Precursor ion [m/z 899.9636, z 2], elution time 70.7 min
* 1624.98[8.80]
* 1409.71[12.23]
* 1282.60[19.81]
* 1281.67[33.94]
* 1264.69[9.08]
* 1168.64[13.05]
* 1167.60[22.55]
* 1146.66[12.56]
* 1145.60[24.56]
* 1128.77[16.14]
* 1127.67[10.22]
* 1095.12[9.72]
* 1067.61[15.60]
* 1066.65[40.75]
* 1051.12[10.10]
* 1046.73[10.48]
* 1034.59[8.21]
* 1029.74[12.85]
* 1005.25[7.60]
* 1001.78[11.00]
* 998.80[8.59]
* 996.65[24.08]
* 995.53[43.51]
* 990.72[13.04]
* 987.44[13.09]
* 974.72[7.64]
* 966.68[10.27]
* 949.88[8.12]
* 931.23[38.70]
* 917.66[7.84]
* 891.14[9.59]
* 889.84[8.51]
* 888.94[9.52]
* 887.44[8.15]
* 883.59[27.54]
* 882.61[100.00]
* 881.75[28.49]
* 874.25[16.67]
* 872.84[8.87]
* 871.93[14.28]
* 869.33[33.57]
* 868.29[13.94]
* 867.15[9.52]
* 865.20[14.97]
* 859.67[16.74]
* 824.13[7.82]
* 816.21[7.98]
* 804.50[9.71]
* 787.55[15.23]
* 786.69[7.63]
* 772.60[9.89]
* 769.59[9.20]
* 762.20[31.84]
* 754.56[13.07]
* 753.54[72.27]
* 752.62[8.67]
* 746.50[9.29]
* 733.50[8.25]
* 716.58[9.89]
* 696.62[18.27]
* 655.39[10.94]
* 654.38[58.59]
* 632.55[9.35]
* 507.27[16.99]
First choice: YLLQNTALEVFM(+15.99)ANR
Confidence: almost certain
Other candidates: n/a
Modified residues: oxidation on M12
Theoretical neutral mass: 1797.9084 Da
Error: +2.4 ppm
Backbone bonds with an ion: 11 of 14
From protein: Neurobeachin (Nbea, Q9EPN1)
Species: Mus musculus
Precursor neutral mass: 1797.913 Da
Peak assignments: 507.27 y4, 632.55 y11-H2O++ or b5, 654.38 y5, 655.39 y5 iso1, 733.50 b6, 753.54 y6, 754.56 y6 iso1, 762.20 y13++, 804.50 b7, 882.61 y7, 883.59 y7 iso1, 891.14 p-H2O++, 917.66 b8, 995.53 y8, 996.65 y8 iso1, 1046.73 b9, 1066.65 y9, 1067.61 y9 iso1, 1127.67 b10-H2O, 1145.60 b10, 1146.66 b10 iso1, 1167.60 y10, 1168.64 y10 iso1, 1264.69 y11-NH3 or a11, 1281.67 y11, 1282.60 y11 iso1, 1409.71 y12, 1624.98 b14

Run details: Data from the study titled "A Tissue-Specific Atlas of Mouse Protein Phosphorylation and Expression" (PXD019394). The sample is from Mus musculus. Experimental condition: run type: fraction series; material: brain; extract: whole proteome, in-gel tryptic digest; fraction: 2. Proteins were cut into peptides with trypsin. Measured on LTQ Orbitrap (CID). Low-resolution MS/MS; allow 0.5 m/z on fragment masses.